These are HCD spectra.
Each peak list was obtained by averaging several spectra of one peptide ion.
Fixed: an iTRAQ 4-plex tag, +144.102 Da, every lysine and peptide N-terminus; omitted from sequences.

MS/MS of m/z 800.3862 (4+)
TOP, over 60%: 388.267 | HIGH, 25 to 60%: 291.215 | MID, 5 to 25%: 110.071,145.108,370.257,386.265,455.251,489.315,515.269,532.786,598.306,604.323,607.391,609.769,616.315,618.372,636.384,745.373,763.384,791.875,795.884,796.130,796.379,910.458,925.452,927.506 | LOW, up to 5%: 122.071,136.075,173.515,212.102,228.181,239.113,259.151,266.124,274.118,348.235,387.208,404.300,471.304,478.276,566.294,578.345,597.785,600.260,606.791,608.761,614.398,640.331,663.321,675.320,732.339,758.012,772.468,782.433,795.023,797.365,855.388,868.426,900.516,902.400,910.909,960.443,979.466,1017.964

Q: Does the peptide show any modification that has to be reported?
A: No, nothing to report.

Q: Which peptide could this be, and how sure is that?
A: NQQTFFSNTHNENNVNTHQYFTPK
Confidence: firm

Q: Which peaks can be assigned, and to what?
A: {"imm H": 110.07, "imm Y": 136.08, "intact tag": 145.11, "internal-TH": 239.11, "b1": 259.15, "internal-HQ": 266.12, "y1": 291.22, "y2-H2O": 370.26, "b2": 387.21, "y2": 388.27, "y6-H2O++": 455.25, "y3-H2O": 471.30, "y3": 489.32, "b3": 515.27, "y7++": 532.79, "b4-H2O": 598.31, "b4": 616.32, "y4-H2O": 618.37, "y4": 636.38, "y9++": 640.33, "b10++": 675.32, "b11++": 732.34, "b5-H2O": 745.37, "b18+++": 758.01, "b5": 763.38, "p-H2O++++": 795.88, "p-NH3++++": 796.13, "p-NH3++++ isotope": 796.38, "y13++": 868.43, "b14-NH3++": 902.40, "b6": 910.46, "b14++": 910.91, "y14++": 925.45, "y6": 927.51, "b15++": 960.44, "b7-H2O": 979.47}